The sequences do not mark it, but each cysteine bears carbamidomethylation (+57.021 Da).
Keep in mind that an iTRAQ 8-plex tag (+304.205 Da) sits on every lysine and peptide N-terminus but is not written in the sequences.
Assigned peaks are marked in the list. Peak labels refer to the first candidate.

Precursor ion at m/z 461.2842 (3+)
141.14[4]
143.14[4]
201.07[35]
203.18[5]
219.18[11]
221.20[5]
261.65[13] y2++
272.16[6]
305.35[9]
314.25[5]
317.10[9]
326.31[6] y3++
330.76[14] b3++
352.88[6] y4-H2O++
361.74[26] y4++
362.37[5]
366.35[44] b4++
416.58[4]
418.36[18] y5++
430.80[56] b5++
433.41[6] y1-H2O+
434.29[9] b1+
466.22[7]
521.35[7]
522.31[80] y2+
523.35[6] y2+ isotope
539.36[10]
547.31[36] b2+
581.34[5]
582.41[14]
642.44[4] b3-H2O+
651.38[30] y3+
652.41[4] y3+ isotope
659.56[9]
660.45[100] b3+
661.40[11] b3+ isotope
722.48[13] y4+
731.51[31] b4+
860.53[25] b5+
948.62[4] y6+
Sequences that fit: {"ELIAEAK": "tentative", "ELLAEAK": "tentative"}
I/L variants: identical fragment masses.

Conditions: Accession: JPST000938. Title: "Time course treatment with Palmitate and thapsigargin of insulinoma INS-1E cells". Species of origin: Rattus rattus. Sample details: material: INS-1E insulinoma cells; strain: INS-1E. Cleavage enzyme: trypsin. Measured on LTQ Orbitrap Velos (CID). The fragment scans are low resolution (about ±0.5 m/z).